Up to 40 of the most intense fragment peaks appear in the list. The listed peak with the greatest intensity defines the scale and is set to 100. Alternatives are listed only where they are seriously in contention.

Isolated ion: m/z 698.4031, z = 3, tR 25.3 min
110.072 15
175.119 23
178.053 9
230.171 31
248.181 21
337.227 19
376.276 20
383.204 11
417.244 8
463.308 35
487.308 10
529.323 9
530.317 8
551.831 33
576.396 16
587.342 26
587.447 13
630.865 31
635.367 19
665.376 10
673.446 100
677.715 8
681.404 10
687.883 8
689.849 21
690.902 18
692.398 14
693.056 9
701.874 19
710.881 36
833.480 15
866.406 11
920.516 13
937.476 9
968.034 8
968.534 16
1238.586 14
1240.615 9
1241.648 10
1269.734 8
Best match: (+229.16)-K(+229.16)PTSTEASC(+57.02)PLSK(+229.16)
Match confidence: very strong
Not ruled out: none
Modifications: a TMT 6/10/11-plex tag on the N-terminus, a TMT 6/10/11-plex tag on K1, carbamidomethylation on C9 and a TMT 6/10/11-plex tag on K13
Calculated monoisotopic mass: 2092.1807 Da
Error: +3.2 ppm
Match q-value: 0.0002
Source protein: Phosphatidylinositol 3,4,5-trisphosphate 5-phosphatase 2 (Inppl1, Q9WVR3)
Observed mass: 2092.187 Da
Annotated peaks:
230.171  cleaved tag
337.227  y4++
376.276  y1
417.244  y5++
463.308  y2
487.308  b5++
551.831  b6++
576.396  y3
630.865  b8++
673.446  y4
692.398  parent-H2O+++
701.874  b9-H2O++
710.881  b9++
833.480  y5
920.516  y6

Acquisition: Species: Rattus norvegicus. Conditions of this sample: material: adenohypophysis; multiplexed conditions: negative control and GnRH (gonadorelin) treated. Proteolytic enzyme: trypsin. Spectra were acquired by HCD fragmentation; the instrument was Q Exactive HF.